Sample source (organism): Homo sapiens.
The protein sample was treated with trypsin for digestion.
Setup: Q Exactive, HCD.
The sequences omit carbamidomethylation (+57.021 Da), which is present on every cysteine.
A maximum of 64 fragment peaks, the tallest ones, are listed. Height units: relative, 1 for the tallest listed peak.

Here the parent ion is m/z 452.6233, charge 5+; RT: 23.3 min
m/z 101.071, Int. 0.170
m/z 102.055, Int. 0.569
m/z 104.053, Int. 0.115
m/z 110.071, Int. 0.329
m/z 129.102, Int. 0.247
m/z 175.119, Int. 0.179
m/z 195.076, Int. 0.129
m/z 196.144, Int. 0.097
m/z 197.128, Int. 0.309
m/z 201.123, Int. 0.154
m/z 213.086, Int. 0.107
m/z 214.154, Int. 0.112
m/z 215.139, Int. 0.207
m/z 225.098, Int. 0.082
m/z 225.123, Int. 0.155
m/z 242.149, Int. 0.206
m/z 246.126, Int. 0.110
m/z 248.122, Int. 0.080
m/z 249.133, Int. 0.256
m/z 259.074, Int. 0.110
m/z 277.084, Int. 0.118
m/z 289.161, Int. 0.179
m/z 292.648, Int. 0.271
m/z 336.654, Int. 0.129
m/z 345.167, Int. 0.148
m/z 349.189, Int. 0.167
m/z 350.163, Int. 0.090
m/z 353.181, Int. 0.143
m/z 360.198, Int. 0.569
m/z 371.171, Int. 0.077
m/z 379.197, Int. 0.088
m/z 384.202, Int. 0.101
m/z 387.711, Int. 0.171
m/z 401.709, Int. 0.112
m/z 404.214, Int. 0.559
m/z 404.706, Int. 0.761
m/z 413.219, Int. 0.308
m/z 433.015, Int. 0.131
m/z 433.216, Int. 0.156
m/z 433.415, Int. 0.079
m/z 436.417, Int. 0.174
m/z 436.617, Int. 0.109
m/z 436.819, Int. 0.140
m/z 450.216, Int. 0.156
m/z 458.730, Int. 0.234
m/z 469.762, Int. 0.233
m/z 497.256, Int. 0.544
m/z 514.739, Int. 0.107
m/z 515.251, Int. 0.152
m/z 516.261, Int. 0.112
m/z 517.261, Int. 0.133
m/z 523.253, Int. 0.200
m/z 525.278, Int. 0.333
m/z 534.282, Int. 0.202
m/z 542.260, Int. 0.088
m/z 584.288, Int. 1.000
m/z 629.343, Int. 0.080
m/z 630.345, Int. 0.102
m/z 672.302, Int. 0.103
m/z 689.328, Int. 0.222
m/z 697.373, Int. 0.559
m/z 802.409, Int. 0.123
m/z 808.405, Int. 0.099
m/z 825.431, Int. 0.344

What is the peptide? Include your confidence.
1. KKMEGDLNEM[+15.9949]EIQLSHANR, probability 99%

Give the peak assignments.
{"101.071": "imm. Q", "102.055": "imm. E", "104.053": "imm. M", "110.071": "imm. H", "129.102": "b2++", "175.119": "y1", "201.123": "internal-LS", "214.154": "internal-IQ-CO", "225.098": "internal-SH", "242.149": "internal-IQ", "249.133": "y4++", "259.074": "internal-EM[+15.9949]-H2O", "277.084": "internal-EM[+15.9949]", "289.161": "y2", "292.648": "y5++", "336.654": "b6-NH3++", "345.167": "b6++", "349.189": "y6++", "360.198": "y3", "401.709": "b7++", "404.214": "y7-H2O++", "404.706": "y7-NH3++", "413.219": "y7++", "450.216": "b8-NH3++", "458.730": "b8++", "469.762": "y8++", "497.256": "y4", "514.739": "b9-NH3++", "523.253": "b9++", "525.278": "y9-H2O++", "534.282": "y9++", "584.288": "y5", "672.302": "b6-NH3", "689.328": "b6", "697.373": "y6", "802.409": "b7", "808.405": "y7-NH3", "825.431": "y7"}